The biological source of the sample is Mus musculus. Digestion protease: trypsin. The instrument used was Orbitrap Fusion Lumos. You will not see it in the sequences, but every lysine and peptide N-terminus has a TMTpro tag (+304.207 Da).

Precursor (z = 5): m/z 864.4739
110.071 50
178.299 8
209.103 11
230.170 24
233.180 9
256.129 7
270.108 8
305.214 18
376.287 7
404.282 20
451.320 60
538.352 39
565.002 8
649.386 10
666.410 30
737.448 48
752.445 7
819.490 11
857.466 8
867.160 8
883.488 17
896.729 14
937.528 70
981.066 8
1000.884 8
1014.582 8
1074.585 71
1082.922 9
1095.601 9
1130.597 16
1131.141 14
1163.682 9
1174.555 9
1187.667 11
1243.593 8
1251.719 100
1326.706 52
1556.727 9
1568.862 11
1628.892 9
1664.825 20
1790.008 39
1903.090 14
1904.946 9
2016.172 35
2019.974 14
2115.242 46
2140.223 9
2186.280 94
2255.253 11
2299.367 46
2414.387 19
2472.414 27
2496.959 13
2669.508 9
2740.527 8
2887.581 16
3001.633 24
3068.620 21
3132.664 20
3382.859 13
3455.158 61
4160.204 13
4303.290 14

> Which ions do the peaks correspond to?
imm H (110.071) | HA internal (209.103) | PGD internal (270.108) | cleaved tag (305.214) | y1 (451.320) | y2 (538.352) | y3-NH3 (649.386) | y3 (666.410) | y4 (737.448) | b9-NH3 2+ (752.445) | b20 3+ (867.160) | y6 (937.528) | b24 3+ (1000.884) | y7 (1074.585) | y8 (1187.667) | b7 (1251.719) | b12 (1790.008) | b13 (1903.090) | y15 (1904.946) | b14 (2016.172) | y16 (2019.974) | b15 (2115.242) | b16 (2186.280) | b17 (2299.367) | b18 (2414.387) | b22-NH3 (2740.527)

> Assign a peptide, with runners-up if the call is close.
GKAEAADLRPGDIIVAIN[Deamidated]GQSAENMLHAEAQSK 95%